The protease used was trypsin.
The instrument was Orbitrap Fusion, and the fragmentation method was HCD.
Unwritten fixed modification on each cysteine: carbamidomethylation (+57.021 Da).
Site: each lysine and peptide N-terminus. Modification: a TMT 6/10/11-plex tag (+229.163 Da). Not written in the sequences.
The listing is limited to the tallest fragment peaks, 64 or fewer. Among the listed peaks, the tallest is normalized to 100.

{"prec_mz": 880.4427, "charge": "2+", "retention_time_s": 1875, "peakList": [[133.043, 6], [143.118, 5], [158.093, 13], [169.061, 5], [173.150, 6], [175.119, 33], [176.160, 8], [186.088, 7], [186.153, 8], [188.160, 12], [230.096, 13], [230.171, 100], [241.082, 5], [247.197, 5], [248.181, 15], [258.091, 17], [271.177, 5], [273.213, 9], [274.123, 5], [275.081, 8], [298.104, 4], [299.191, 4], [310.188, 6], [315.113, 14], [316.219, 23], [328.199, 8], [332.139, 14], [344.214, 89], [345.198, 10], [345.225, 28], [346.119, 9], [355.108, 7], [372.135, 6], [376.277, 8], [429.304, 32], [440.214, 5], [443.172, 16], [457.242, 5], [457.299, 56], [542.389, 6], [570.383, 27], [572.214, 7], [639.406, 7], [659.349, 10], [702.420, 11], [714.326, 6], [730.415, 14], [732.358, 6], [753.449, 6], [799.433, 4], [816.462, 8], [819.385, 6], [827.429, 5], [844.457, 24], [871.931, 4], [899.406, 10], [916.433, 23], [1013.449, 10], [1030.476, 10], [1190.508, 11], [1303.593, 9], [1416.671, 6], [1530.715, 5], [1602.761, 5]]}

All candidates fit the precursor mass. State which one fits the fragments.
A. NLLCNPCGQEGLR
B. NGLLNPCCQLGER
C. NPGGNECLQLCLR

A, NLLCNPCGQEGLR.

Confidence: 99%
Assigned peaks:
- 133.043: imm(C(cam))
- 158.093: y1-NH3
- 175.119: y1
- 186.088: int(GQ)
- 230.096: int(PC-CO)
- 230.171: intact tag
- 258.091: int(PC)
- 271.177: y2-NH3
- 274.123: int(LC)
- 275.081: int(CN)
- 315.113: int(PCG)
- 316.219: a1
- 328.199: y3-NH3
- 344.214: b1
- 345.225: y3
- 346.119: int(CGQ)
- 372.135: int(CNP)
- 429.304: a2
- 443.172: int(PCGQ)
- 457.242: y4-NH3
- 457.299: b2
- 542.389: a3
- 570.383: b3
- 572.214: int(PCGQE)
- 659.349: y6
- 702.420: a4
- 730.415: b4
- 816.462: a5
- 819.385: y7
- 827.429: b5-NH3
- 844.457: b5
- 871.931: p-NH3++
- 899.406: y8-NH3
- 916.433: y8
- 1013.449: y9-NH3
- 1030.476: y9
- 1190.508: y10
- 1303.593: y11
- 1416.671: y12